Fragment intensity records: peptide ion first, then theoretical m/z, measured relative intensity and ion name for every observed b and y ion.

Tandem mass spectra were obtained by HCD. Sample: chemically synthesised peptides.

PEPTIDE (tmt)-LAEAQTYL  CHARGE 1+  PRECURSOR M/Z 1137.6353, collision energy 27
343.25[29%] b1+ / 396.21[1%] y3+ / 414.29[32%] b2+ / 543.33[77%] b3+ / 595.31[1%] y5+ / 614.37[68%] b4+ /
742.43[100%] b5+ / 795.39[2%] y7+ / 843.48[98%] b6+ / 1006.54[79%] b7+

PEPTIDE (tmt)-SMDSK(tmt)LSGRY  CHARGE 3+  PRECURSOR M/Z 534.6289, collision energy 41
182.08[21%] y1+ / 317.20[16%] b1+ / 338.18[9%] y2+ / 395.20[5%] y3+ / 448.24[14%] b2+ / 482.24[13%] y4+ /
504.28[75%] b5++ / 520.31[51%] y7++ / 560.83[25%] b6++ / 563.27[100%] b3+ / 595.32[21%] y5+ / 604.34[17%] b7++ /
632.85[44%] b8++ / 643.34[37%] y9++ / 650.30[13%] b4+

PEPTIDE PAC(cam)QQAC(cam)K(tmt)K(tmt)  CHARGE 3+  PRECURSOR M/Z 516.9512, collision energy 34
169.10[19%] b2+ / 329.13[16%] b3+ / 367.27[9%] y2++ / 376.28[14%] y1+ / 447.29[32%] y3++ / 457.19[6%] b4+ /
482.80[70%] y4++ / 546.83[66%] y5++ / 610.86[58%] y6++ / 690.88[100%] y7++ / 726.40[74%] y8++

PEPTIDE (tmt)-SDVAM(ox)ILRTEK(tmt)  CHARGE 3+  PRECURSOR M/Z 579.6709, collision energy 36
376.28[67%] y1+ / 432.23[100%] b2+ / 505.32[33%] y2+ / 531.30[33%] b3+ / 602.33[67%] b4+ / 606.37[100%] y3+ /
749.37[33%] b5+

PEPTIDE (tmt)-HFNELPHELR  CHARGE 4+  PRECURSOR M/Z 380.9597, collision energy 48
175.12[61%] y1+ / 184.12[16%] b1++ / 257.65[3%] b2++ / 277.66[14%] y4++ / 288.20[46%] y2+ / 314.67[17%] b3++ /
326.18[1%] y5++ / 367.23[100%] b1+ / 379.20[2%] b4++ / 417.25[23%] y3+ / 514.30[17%] b2+ / 554.30[17%] y4+ /
628.34[12%] b3+ / 651.36[11%] y5+ / 757.38[3%] b4+

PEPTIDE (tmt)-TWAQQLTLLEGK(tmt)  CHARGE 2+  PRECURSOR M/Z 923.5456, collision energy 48
331.22[100%] b1+ / 376.28[16%] y1+ / 433.30[43%] y2+ / 445.28[7%] y6++ / 517.30[52%] b2+ / 562.34[19%] y3+ /
588.33[45%] b3+ / 675.42[13%] y4+ / 716.39[36%] b4+ / 788.51[6%] y5+ / 844.45[25%] b5+ / 889.56[6%] y6+ /
957.54[7%] b6+ / 1058.58[4%] b7+ / 1130.70[2%] y8+

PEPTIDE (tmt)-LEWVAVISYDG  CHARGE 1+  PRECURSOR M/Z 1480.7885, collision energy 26
472.30[12%] b2+ / 658.38[16%] b3+ / 757.44[37%] b4+ / 828.48[42%] b5+ / 927.55[100%] b6+ / 1040.63[85%] b7+ /
1127.67[30%] b8+ / 1290.73[5%] b9+ / 1405.76[33%] b10+

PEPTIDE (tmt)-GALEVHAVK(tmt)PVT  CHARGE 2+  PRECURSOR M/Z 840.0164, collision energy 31
287.19[2%] b1+ / 316.19[2%] y3+ / 358.23[5%] b2+ / 454.26[1%] b7++ / 471.31[6%] b3+ / 600.36[27%] b4+ /
673.44[20%] y4+ / 682.43[100%] b9++ / 699.42[22%] b5+ / 730.95[6%] b10++ / 772.51[11%] y5+ / 780.49[38%] b11++ /
836.48[22%] b6+ / 843.55[16%] y6+ / 907.52[18%] b7+ / 980.61[18%] y7+ / 1006.59[20%] b8+ / 1079.68[8%] y8+ /
1208.72[9%] y9+ / 1321.80[3%] y10+ / 1363.85[3%] b9+

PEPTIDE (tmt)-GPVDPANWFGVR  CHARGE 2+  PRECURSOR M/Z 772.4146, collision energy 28
175.12[6%] y1+ / 287.19[10%] b1+ / 483.31[4%] b3+ / 598.34[100%] b4+ / 629.32[2%] y11++ / 664.36[1%] y5+ /
766.43[5%] b6+ / 880.47[5%] b7+ / 946.49[84%] y8+ / 1061.52[2%] y9+ / 1066.55[2%] b8+ / 1213.62[2%] b9+ /
1257.64[4%] y11+ / 1270.64[1%] b10+ / 1369.71[3%] b11+

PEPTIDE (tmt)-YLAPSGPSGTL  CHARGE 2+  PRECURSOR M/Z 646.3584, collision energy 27
132.10[8%] y1+ / 233.15[18%] y2+ / 290.17[4%] y3+ / 393.23[6%] b1+ / 474.26[18%] y5+ / 506.32[17%] b2+ /
531.28[12%] y6+ / 577.35[100%] b3+ / 674.41[5%] b4+ / 715.36[18%] y8+ / 761.44[37%] b5+ / 818.46[62%] b6+ /
1002.55[23%] b8+ / 1059.57[16%] b9+

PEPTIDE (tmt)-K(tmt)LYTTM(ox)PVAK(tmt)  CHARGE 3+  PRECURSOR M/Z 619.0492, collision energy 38
294.22[13%] b1++ / 322.22[24%] y4++ / 350.76[22%] b2++ / 376.28[35%] y1+ / 395.74[2%] y5++ / 432.29[39%] b3++ /
447.31[75%] y2+ / 482.82[44%] b4++ / 533.34[82%] b5++ / 546.38[23%] y3+ / 587.43[9%] b1+ / 606.86[27%] b6++ /
643.43[100%] y4+ / 704.92[2%] b8++ / 790.47[3%] y5+ / 863.58[5%] b3+ / 891.52[2%] y6+ / 964.62[5%] b4+ /
992.56[2%] y7+ / 1065.67[6%] b5+ / 1212.71[1%] b6+ / 1479.86[1%] b9+

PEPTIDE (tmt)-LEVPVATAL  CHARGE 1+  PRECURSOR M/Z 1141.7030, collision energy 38
203.14[2%] y2+ / 343.25[18%] b1+ / 472.30[100%] b2+ / 571.37[33%] b3+ / 668.42[7%] b4+ / 767.49[6%] b5+ /
838.52[4%] b6+ / 939.57[1%] b7+

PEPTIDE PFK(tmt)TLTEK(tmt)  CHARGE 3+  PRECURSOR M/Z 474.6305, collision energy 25
245.13[6%] b2+ / 301.70[35%] b3++ / 303.69[2%] y3++ / 352.22[31%] b4++ / 376.28[12%] y1+ / 408.76[25%] b5++ /
459.29[6%] b6++ / 505.32[23%] y2+ / 523.81[2%] b7++ / 589.38[21%] y6++ / 602.39[10%] b3+ / 606.37[100%] y3+ /
662.92[13%] y7++ / 703.43[2%] b4+ / 719.45[13%] y4+ / 816.52[1%] b5+ / 820.50[7%] y5+

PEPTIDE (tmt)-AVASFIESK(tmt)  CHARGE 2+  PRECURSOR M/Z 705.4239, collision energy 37
301.21[22%] b1+ / 376.28[7%] y1+ / 400.28[17%] b2+ / 463.31[15%] y2+ / 471.31[11%] b3+ / 558.34[10%] b4+ /
592.35[9%] y3+ / 705.41[100%] b5+ / 818.50[5%] b6+ / 852.50[4%] y5+ / 939.53[6%] y6+ / 947.54[5%] b7+ /
1010.57[7%] y7+ / 1034.57[2%] b8+ / 1109.64[4%] y8+